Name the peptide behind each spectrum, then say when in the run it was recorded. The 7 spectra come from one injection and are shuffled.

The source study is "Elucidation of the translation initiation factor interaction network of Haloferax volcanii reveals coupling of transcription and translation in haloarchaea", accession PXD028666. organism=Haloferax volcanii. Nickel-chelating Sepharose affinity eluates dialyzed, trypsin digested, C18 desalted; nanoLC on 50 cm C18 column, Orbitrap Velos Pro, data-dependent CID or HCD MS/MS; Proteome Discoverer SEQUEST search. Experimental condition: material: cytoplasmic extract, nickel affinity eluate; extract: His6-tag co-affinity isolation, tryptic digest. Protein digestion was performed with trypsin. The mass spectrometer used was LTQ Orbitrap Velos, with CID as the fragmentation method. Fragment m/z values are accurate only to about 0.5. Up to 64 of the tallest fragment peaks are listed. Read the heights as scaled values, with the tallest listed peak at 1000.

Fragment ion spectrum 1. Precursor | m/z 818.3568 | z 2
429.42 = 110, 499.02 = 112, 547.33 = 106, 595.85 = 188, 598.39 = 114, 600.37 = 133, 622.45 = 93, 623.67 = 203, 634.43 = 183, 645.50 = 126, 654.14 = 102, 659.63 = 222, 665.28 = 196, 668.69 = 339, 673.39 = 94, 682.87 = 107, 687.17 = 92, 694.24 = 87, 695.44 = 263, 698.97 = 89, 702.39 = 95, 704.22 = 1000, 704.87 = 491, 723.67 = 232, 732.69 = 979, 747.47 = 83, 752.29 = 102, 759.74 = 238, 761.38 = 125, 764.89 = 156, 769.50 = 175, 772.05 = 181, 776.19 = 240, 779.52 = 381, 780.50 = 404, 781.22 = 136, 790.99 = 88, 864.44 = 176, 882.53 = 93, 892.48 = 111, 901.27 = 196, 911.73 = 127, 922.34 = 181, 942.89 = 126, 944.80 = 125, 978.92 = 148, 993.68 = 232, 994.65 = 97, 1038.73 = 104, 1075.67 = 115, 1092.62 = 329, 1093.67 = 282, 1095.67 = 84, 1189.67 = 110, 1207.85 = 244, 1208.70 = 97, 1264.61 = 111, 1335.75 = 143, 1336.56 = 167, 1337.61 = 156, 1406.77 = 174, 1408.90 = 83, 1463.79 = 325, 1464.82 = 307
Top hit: TVEMHHEEVDQAGPG [99%]
Annotated peaks: 429.42 is y5; 598.39 is b5; 654.14 is y12++; 668.69 is b11++; 704.22 is b12++; 732.69 is b13++; 864.44 is b7; 993.68 is b8; 994.65 is b8 iso1; 1038.73 is y10; 1092.62 is b9; 1093.67 is b9 iso1; 1189.67 is b10-H2O; 1335.75 is b11; 1406.77 is b12; 1463.79 is b13; 1464.82 is b13 iso1
Retention time: 27.9 min

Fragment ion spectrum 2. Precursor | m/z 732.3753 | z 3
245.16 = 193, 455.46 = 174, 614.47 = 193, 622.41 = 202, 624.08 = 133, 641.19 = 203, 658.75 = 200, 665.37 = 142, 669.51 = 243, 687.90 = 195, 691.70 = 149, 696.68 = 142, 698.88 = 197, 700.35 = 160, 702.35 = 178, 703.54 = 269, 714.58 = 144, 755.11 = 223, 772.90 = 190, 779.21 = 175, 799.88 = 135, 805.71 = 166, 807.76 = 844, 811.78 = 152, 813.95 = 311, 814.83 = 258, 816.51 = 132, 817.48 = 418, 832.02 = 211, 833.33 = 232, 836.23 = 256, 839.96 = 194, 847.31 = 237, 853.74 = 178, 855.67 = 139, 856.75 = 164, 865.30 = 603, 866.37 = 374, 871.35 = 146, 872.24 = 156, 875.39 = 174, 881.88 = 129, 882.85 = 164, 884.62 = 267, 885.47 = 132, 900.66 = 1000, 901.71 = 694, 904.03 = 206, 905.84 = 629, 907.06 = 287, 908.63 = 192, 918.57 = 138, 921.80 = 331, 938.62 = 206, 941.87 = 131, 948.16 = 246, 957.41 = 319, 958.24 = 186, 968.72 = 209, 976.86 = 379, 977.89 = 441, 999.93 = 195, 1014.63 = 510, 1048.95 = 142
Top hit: APNLADGEAIMRVQDAGLKPE [99%]
Annotated peaks: 245.16 is y2; 614.47 is y6; 622.41 is y11++ or b7-NH3; 714.58 is y13++; 779.21 is y14++; 807.76 is y15++; 855.67 is b17++; 865.30 is y16++; 900.66 is y17++; 957.41 is y18++
Retention time: 90.2 min

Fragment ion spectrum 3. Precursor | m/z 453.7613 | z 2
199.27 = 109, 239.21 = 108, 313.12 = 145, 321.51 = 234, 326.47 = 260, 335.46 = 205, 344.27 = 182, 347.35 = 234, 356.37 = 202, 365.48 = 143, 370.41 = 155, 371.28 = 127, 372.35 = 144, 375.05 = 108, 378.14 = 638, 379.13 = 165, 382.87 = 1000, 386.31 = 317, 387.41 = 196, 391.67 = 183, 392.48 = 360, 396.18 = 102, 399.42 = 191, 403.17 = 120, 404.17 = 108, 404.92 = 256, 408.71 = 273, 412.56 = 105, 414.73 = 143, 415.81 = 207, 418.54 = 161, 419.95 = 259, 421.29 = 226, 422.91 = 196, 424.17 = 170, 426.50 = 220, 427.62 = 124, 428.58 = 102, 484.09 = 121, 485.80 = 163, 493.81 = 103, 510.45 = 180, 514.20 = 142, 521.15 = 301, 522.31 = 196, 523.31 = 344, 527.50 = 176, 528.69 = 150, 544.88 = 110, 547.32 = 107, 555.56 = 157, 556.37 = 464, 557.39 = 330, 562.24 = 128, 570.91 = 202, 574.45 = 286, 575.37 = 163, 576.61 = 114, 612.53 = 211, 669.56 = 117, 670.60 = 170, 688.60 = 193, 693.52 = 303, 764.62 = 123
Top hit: AAAGLHPAAK [95%]
Annotated peaks: 382.87 is y8++; 386.31 is y4; 521.15 is b6; 523.31 is y5; 693.52 is y7; 764.62 is y8
Retention time: 27.0 min

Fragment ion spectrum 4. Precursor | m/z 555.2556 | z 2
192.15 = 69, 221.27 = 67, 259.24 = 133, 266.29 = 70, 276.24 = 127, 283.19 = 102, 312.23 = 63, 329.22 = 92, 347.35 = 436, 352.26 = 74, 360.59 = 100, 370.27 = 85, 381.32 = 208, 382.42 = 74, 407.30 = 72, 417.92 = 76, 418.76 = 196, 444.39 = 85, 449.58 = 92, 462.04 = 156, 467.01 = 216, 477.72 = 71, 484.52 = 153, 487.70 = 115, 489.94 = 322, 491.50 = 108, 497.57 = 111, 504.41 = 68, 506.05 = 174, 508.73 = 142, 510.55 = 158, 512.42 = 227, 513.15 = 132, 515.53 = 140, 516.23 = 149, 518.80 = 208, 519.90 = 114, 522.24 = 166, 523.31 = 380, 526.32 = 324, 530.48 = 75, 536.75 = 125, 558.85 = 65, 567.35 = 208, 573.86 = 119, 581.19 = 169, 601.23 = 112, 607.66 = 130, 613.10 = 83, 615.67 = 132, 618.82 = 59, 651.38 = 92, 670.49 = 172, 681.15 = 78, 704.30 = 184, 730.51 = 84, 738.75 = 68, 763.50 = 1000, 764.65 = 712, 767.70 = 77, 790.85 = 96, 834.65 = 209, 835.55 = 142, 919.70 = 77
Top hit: M(ox)QAPVGEPQH [99%]
Annotated peaks: 259.24 is b2-NH3; 266.29 is y2-H2O; 276.24 is b2; 329.22 is b3-H2O; 347.35 is b3; 381.32 is y3; 417.92 is y8++; 444.39 is b4; 510.55 is y4; 526.32 is b5-NH3; 567.35 is y5; 763.50 is y7; 834.65 is y8; 835.55 is y8 iso1
Retention time: 23.8 min

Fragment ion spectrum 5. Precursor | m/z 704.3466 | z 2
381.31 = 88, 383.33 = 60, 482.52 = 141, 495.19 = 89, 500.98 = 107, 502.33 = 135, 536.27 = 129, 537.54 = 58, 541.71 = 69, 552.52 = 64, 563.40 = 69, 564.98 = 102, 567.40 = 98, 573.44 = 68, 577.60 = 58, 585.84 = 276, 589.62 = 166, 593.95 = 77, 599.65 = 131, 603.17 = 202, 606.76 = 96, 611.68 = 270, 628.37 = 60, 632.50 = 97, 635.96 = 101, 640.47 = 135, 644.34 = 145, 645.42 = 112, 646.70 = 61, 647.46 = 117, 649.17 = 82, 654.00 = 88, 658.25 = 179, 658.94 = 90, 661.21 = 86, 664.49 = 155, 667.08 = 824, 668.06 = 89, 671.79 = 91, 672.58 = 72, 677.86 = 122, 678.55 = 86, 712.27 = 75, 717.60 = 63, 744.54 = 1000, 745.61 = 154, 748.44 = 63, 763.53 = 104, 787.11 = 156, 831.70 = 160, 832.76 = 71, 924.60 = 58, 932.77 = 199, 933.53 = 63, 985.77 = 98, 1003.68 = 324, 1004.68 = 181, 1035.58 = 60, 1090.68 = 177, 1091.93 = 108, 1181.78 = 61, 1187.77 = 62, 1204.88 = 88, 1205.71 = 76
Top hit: PEVRYVSTASNQG [99%]
Annotated peaks: 482.52 is b4; 577.60 is y6; 628.37 is b5-NH3; 664.49 is y7; 667.08 is b12++; 744.54 is b6; 745.61 is b6 iso1; 763.53 is y8; 831.70 is b7; 832.76 is b7 iso1; 932.77 is b8; 985.77 is b9-H2O; 1003.68 is b9; 1004.68 is b9 iso1; 1090.68 is b10; 1181.78 is y11; 1187.77 is b11-NH3; 1204.88 is b11; 1205.71 is b11 iso1
Retention time: 33.4 min

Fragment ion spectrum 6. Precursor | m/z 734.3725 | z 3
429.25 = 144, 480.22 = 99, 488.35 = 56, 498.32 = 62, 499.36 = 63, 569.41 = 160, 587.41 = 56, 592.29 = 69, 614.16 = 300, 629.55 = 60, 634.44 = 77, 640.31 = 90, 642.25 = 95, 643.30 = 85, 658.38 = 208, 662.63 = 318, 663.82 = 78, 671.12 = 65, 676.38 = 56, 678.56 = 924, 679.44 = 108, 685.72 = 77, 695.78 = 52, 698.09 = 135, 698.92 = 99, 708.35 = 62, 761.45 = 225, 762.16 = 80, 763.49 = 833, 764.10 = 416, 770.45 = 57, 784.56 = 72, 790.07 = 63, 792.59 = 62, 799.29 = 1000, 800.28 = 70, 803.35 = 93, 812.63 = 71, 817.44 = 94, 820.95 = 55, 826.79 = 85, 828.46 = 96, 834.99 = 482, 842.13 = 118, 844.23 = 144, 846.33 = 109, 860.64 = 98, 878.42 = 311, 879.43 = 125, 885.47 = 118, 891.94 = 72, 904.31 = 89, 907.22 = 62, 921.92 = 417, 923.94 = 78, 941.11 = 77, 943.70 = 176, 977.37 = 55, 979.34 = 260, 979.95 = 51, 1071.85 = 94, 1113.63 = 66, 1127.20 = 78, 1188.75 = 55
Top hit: EDDSSAAGIERPLVVTESVAR [99%]
Annotated peaks: 429.25 is b4-H2O; 488.35 is b10++; 614.16 is y11++; 658.38 is b7-H2O; 662.63 is y6 or b13-H2O++; 676.38 is b7; 678.56 is y12++; 761.45 is y7; 763.49 is y14++; 770.45 is b15++; 799.29 is y15++; 820.95 is b16++; 828.46 is b9-H2O; 846.33 is b9; 860.64 is y8; 878.42 is y17++; 885.47 is b17++; 921.92 is y18++; 979.34 is y19++; 1113.63 is b11-H2O
Retention time: 81.0 min

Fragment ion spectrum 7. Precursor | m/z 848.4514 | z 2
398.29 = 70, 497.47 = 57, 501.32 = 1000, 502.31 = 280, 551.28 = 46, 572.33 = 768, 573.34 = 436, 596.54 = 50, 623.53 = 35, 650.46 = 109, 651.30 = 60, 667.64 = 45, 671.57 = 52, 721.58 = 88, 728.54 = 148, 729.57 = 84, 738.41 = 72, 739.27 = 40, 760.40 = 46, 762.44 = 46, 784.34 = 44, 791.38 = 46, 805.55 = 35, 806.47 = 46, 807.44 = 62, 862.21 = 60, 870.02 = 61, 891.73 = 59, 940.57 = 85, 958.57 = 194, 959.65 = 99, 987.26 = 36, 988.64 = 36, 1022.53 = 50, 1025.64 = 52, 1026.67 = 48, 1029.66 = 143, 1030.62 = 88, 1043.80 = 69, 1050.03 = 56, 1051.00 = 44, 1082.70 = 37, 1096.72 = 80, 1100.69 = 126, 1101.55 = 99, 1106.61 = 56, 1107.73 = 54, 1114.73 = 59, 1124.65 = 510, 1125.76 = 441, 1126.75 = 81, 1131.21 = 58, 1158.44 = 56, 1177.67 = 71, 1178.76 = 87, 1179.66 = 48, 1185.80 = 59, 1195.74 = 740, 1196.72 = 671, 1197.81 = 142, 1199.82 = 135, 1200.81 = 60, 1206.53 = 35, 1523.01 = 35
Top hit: NAVLVVAADDGVAPQTR [99%]
Annotated peaks: 398.29 is b4; 497.47 is b5; 501.32 is y4; 502.31 is y4 iso1; 572.33 is y5; 596.54 is b6; 650.46 is b7-NH3; 651.30 is b7-NH3 iso1; 667.64 is b7; 671.57 is y6; 721.58 is b8-NH3; 728.54 is y7; 729.57 is y7 iso1; 738.41 is b8; 739.27 is b8 iso1; 940.57 is y9-H2O or a10; 958.57 is y9; 959.65 is y9 iso1; 1025.64 is b11; 1029.66 is y10; 1030.62 is y10 iso1; 1082.70 is y11-H2O; 1096.72 is a12; 1100.69 is y11; 1101.55 is y11 iso1; 1106.61 is b12-H2O; 1124.65 is b12; 1125.76 is b12 iso1; 1177.67 is b13-H2O; 1178.76 is b13-NH3; 1179.66 is b13-NH3 iso1; 1195.74 is b13; 1196.72 is b13 iso1; 1199.82 is y12; 1200.81 is y12 iso1
Retention time: 75.9 min